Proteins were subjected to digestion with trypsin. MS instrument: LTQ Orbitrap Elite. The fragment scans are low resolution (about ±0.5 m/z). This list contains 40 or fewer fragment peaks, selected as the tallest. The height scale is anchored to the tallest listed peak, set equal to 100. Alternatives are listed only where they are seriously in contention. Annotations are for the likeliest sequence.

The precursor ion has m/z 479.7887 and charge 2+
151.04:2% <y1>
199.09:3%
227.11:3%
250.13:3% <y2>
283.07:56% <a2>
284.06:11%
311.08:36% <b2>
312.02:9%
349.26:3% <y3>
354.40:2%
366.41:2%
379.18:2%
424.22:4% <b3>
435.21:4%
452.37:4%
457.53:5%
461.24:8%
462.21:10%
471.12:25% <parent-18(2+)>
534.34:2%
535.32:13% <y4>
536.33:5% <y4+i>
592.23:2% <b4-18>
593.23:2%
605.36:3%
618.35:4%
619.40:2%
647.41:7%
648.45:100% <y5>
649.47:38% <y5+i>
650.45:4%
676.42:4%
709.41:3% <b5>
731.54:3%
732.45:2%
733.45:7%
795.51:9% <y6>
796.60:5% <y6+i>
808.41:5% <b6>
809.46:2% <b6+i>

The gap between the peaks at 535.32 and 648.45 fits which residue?
Spacing 113.13 -> leucine or isoleucine (L/I), residue mass 113.08.

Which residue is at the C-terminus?
K (lysine).

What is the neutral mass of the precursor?
By the relation M = (m/z − 1.00728) × 2, M is 957.563 Da.

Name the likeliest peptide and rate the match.
YFLWVVK(+4) (very strong)

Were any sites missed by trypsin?
Zero.

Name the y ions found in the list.
y1, y2, y3, y4, y5 and y6.

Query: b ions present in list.
b2, b3, b5 and b6.

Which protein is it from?
Growth factor receptor-bound protein 2 (GRB2, P62993), residues 118 to 124.